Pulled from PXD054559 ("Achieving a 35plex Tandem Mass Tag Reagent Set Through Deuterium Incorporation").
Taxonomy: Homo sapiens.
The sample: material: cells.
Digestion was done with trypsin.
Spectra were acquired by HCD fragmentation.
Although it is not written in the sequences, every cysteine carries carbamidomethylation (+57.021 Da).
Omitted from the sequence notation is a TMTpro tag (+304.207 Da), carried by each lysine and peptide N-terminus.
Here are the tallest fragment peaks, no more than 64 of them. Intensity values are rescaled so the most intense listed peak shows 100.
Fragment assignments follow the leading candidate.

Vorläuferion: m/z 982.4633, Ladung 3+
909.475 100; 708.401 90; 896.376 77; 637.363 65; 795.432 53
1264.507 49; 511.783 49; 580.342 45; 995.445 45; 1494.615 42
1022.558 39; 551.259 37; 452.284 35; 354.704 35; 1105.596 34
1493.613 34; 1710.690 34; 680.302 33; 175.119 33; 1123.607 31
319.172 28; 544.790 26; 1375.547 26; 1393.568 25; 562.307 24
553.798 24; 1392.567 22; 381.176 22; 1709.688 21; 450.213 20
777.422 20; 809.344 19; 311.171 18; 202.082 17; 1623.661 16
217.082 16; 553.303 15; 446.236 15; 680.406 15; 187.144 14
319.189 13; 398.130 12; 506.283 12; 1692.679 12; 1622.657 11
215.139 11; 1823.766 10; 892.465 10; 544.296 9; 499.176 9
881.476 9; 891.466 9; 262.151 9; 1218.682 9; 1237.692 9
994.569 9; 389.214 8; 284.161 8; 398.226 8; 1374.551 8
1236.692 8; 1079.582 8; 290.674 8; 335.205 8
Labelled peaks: y1 +R 175.119, y2 +S 262.151, y3 +G 319.172, y4 +M 450.213, y5 +T 551.259, y6 +E 680.302, y7 +E 809.344, y8 +S 896.376, y9 +V 995.445, y12 +N(-17.03)GD 1264.507, y13 +Q 1392.567, y14 +T 1493.613, y15 +E 1622.657, y16 +S 1709.688, b1 +F 452.284, b2 +Q 580.342, b3 +G 637.363, b4 +A 708.401, b5 +S 795.432, b6 +N 909.475, b7 +L 1022.558, b8 +T 1123.607, b9 +L 1236.692, y13-H2O 1374.551, y13-NH3 1375.547, b5-H2O 777.422, b6-H2O 891.466, b8-H2O 1105.596, b9-H2O 1218.682, a4 680.406, a6 881.476, a7 994.569, int(LT-CO) 187.144, int(SN) 202.082, int(LT) 215.139, int(SE) 217.082, int(QN(-17.03)GD) 398.130, b6-H2O 13C 892.465, b9 13C 1237.692, y13 13C 1393.568, y14 13C 1494.615, y15 13C 1623.661, y16 13C 1710.690
Match: FQGASNLTLSETQN(-17.03)GDVSEETMGSR
Certainty: 70%